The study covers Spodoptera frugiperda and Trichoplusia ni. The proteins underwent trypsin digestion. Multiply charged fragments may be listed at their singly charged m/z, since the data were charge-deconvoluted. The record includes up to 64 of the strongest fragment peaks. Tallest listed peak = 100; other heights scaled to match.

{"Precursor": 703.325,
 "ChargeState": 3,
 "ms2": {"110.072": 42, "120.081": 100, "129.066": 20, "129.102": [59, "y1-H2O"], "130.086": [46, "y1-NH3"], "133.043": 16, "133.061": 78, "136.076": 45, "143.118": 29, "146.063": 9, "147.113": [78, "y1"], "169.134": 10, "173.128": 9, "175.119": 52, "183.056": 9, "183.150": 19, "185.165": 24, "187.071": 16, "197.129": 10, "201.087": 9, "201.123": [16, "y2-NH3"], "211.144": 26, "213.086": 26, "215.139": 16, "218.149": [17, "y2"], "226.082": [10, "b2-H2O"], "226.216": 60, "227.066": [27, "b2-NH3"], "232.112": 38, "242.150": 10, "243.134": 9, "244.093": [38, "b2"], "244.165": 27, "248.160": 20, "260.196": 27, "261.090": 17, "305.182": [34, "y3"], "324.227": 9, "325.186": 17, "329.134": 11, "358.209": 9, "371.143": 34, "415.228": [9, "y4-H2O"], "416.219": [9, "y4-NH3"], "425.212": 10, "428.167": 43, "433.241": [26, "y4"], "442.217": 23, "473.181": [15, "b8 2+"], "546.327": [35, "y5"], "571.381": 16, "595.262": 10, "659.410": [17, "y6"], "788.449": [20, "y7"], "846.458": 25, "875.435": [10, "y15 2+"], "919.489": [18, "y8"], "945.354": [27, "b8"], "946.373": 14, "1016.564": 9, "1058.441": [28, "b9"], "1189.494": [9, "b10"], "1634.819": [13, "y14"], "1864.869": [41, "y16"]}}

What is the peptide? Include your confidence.
DQDDEDRAIMMELLQSAK
Probability: 99%

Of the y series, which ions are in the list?
y1, y2, y3, y4, y5, y6, y7, y8, y14, y15 and y16.

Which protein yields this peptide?
Ribosome quality control complex subunit NEMF homolog (LOC118275399, A0A9R0DDC7, Spodoptera frugiperda), residues 815 to 832; the same sequence is also encoded elsewhere (other genes: 1).

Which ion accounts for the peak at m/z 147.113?
m/z 147.113 represents y1, namely the last residue (K), charge 1+.